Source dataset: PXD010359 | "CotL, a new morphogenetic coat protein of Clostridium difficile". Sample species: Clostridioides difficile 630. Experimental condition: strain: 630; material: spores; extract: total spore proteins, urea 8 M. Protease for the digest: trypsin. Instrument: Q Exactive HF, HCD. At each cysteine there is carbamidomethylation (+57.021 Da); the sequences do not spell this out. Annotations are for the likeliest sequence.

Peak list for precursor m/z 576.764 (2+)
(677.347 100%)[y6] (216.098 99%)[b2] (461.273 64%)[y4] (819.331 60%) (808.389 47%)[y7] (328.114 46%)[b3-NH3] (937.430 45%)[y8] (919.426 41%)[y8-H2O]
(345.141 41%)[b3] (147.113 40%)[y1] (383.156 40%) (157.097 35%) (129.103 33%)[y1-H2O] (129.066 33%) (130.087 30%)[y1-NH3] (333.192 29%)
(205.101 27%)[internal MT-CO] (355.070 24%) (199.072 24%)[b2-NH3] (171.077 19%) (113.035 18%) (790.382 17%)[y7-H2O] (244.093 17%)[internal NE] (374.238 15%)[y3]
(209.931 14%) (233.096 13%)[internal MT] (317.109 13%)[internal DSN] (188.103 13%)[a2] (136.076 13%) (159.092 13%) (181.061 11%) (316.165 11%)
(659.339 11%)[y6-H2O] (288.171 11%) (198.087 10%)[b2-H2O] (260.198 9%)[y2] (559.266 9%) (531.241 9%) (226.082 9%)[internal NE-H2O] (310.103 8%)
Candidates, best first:
  TNEMTDSNIK | 99%
PTMs: none
Chemical formula: C45H77N13O20S
Calculated mass: 1151.5129 Da
Bonds covered: 7 of 9
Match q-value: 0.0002
Source protein: Spore coat protein CotB (cotB, Q18C29)
Protein's organism: Clostridioides difficile
Order taken from the database: T1-N2, T5-D6